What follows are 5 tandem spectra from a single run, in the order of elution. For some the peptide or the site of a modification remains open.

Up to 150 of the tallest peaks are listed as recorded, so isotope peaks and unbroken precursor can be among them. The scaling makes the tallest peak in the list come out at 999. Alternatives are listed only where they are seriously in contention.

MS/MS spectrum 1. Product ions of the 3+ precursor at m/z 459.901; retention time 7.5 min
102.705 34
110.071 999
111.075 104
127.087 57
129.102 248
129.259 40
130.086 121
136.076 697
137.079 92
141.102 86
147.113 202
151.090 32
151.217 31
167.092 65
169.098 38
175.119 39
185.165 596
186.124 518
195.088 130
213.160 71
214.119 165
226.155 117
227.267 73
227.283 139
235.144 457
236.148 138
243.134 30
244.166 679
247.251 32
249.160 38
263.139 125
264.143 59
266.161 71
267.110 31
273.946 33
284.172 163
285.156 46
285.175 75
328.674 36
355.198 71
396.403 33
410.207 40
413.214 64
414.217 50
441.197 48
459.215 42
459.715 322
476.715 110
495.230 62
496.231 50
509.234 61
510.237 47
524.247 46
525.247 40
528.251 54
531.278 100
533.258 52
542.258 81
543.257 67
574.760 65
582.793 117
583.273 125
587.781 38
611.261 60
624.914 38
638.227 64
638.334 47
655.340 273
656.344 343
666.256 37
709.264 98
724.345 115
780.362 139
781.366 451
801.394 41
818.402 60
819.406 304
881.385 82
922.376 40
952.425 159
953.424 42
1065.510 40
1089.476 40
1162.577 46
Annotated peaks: nothing assigned
Best match: unassigned

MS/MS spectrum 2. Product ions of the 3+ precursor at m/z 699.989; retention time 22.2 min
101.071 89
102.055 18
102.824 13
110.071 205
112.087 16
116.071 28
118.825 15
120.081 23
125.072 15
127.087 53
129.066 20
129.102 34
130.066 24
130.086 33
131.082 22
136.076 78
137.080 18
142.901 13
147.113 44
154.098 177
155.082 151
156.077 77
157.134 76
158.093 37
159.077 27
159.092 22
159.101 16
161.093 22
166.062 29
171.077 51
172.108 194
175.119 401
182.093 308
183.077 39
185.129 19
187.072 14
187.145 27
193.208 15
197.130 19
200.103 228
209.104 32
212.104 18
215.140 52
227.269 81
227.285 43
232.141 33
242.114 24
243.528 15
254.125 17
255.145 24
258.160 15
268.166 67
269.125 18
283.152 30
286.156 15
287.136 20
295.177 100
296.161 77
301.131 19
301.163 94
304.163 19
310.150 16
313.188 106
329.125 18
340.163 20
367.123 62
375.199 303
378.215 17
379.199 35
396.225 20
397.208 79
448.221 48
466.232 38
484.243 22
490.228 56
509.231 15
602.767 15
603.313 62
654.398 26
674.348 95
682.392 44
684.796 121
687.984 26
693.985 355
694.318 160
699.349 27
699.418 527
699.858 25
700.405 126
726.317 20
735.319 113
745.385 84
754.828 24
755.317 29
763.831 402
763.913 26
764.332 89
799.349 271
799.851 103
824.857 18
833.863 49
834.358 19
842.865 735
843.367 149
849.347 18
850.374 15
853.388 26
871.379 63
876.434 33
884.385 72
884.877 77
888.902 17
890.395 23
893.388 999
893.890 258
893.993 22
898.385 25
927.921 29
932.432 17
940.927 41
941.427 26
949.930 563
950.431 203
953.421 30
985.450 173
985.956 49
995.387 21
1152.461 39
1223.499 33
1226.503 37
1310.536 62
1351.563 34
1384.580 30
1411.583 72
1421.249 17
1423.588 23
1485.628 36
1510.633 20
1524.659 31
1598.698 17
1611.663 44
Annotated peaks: nothing assigned
Best match: no confident match

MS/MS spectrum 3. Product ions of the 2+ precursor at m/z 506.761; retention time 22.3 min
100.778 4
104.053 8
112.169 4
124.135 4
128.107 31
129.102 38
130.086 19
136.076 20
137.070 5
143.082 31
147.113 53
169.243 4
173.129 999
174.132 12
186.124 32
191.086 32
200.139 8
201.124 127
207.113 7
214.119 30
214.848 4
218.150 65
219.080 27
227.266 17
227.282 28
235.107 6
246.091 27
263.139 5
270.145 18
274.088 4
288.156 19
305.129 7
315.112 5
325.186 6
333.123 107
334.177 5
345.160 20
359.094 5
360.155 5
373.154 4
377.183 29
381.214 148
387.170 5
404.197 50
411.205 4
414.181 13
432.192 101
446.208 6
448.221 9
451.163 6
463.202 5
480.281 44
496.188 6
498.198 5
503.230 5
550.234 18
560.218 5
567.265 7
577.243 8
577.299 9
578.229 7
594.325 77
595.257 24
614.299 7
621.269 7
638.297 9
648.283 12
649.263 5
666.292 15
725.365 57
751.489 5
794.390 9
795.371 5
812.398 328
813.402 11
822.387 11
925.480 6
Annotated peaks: nothing assigned
Best match: none found

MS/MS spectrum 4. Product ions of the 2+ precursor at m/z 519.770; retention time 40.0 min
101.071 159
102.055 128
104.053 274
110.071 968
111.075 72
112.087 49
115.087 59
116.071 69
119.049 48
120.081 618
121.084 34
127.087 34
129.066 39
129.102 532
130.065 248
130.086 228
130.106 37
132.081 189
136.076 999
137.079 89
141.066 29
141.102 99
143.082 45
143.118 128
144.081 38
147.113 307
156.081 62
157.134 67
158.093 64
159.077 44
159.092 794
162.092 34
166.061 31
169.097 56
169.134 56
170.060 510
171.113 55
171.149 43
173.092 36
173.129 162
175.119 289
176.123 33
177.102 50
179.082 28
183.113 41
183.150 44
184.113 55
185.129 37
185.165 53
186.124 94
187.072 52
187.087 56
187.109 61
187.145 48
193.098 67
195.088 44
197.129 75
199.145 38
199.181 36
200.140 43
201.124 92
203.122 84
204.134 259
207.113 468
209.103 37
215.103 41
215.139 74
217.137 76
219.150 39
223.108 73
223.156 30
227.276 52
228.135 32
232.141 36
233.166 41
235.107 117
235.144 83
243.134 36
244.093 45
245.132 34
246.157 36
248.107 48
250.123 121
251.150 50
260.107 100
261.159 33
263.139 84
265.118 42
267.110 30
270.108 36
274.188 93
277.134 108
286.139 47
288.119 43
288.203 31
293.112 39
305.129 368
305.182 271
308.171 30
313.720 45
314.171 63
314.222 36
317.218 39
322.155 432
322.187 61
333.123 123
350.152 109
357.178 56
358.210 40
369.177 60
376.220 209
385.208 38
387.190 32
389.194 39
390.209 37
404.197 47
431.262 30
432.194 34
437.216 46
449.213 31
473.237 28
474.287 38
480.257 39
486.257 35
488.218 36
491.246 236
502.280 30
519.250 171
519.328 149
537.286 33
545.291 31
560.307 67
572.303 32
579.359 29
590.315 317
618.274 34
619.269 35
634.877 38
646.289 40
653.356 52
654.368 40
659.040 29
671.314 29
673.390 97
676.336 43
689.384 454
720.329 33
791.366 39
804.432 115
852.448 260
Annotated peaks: nothing assigned
Best match: unidentified

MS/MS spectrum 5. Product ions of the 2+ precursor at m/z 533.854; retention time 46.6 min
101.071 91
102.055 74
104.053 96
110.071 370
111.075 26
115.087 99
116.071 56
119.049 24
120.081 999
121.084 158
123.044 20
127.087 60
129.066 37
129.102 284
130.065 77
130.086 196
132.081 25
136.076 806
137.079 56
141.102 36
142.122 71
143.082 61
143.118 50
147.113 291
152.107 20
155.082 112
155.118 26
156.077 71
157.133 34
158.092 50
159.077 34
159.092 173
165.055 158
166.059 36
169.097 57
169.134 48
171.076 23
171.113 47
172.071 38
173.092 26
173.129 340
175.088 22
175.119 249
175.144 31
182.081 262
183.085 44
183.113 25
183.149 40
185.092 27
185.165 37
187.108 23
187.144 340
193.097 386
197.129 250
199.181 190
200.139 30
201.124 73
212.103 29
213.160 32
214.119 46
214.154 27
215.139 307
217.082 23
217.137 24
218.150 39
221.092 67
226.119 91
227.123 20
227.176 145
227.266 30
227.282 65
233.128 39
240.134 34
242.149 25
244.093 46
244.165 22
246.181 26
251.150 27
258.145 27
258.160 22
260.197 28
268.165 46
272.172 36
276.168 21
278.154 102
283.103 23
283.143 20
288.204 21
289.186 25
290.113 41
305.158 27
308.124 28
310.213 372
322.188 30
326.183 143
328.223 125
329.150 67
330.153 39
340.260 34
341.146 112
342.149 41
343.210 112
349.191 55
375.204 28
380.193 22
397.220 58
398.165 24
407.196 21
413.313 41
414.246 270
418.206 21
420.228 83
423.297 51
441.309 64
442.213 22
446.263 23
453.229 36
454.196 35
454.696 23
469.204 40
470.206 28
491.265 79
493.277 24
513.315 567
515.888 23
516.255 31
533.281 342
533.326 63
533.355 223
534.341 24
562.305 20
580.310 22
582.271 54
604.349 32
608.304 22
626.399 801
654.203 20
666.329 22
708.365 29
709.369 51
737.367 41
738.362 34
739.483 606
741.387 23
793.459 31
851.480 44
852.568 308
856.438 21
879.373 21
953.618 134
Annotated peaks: 158.09 = y(1)-NH3; 175.12 = y(1); 187.14 = a(2); 197.13 = b(2)-H2O; 215.14 = b(2); 240.13 = internal-APA; 268.17 = internal-VAP; 310.21 = b(3)-H2O; 326.18 = y(3)-NH3; 328.22 = b(3); 340.26 = internal-IIL; 343.21 = y(3); 397.22 = y(4)-NH3; 413.31 = a(4); 414.25 = y(4); 423.30 = b(4)-H2O; 441.31 = b(4); 513.32 = y(5); 626.40 = y(6); 739.48 = y(7); 852.57 = y(8); 953.62 = y(9)
Best match: ITIILVAPAR, probability 0.99
Elemental formula: C50H91N13O12; Stretches of unproven order: P8-A9

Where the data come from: Proteins were digested with trypsin. The fragmentation method was HCD.